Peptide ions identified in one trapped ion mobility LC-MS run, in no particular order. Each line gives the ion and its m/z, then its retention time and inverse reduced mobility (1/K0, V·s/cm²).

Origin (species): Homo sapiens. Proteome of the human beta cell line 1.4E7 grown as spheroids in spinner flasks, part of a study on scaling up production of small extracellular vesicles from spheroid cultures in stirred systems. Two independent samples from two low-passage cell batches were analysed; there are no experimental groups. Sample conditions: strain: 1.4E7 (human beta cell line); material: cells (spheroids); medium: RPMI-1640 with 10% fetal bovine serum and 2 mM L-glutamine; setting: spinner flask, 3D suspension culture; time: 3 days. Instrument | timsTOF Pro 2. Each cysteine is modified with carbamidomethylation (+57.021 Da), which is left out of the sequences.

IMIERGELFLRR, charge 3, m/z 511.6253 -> 1/K0 0.798, RT 27.0 min
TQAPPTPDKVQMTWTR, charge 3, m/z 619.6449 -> 1/K0 0.815, RT 23.2 min
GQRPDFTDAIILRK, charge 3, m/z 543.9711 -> 1/K0 0.816, RT 26.3 min
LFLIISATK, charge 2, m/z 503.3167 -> 1/K0 0.827, RT 36.0 min
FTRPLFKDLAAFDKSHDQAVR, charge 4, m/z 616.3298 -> 1/K0 0.885, RT 27.3 min
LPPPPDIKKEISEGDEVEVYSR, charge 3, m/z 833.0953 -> 1/K0 0.960, RT 29.2 min
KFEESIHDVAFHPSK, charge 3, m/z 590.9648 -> 1/K0 0.837, RT 17.6 min
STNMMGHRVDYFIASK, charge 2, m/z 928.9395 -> 1/K0 1.133, RT 22.9 min
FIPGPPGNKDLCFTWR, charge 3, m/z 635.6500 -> 1/K0 0.832, RT 33.6 min
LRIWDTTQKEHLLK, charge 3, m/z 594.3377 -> 1/K0 0.851, RT 21.9 min
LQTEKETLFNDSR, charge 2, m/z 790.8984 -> 1/K0 1.012, RT 16.7 min
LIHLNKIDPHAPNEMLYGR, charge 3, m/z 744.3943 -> 1/K0 0.919, RT 27.0 min
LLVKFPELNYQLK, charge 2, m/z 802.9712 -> 1/K0 1.075, RT 36.0 min
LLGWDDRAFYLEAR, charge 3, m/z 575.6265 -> 1/K0 0.816, RT 36.6 min
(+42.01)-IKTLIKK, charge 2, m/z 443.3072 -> 1/K0 0.781, RT 26.1 min
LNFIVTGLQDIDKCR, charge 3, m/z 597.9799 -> 1/K0 0.856, RT 37.2 min
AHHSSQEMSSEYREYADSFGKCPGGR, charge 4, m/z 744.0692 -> 1/K0 0.942, RT 18.8 min
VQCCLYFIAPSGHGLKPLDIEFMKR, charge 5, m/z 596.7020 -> 1/K0 0.866, RT 36.4 min
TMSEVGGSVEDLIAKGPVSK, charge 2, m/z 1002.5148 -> 1/K0 1.221, RT 32.6 min
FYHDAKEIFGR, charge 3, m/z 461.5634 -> 1/K0 0.760, RT 19.7 min
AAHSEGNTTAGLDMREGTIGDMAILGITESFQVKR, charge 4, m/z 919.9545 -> 1/K0 1.134, RT 40.3 min
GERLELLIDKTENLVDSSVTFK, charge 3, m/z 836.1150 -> 1/K0 0.936, RT 41.3 min
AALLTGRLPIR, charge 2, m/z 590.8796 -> 1/K0 0.931, RT 27.4 min
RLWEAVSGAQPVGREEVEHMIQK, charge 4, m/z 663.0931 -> 1/K0 0.912, RT 28.4 min
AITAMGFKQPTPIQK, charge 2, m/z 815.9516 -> 1/K0 1.105, RT 22.8 min
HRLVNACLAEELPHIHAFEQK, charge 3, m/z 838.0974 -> 1/K0 1.042, RT 29.1 min
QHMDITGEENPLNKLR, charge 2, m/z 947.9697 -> 1/K0 1.110, RT 24.5 min
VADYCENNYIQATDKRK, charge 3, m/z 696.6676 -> 1/K0 0.885, RT 14.1 min
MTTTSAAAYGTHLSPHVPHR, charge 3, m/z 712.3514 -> 1/K0 0.975, RT 16.4 min
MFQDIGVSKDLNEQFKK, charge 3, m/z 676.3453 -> 1/K0 0.912, RT 26.4 min
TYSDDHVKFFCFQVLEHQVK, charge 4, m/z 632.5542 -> 1/K0 0.881, RT 33.3 min
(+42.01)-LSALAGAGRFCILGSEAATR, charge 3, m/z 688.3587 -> 1/K0 0.923, RT 32.4 min
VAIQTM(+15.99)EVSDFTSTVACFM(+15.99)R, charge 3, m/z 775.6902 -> 1/K0 1.012, RT 37.4 min
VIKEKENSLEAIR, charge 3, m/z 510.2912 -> 1/K0 0.800, RT 11.9 min
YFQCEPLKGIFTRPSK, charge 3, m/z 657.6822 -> 1/K0 0.903, RT 29.1 min
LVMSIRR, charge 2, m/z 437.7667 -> 1/K0 0.789, RT 13.8 min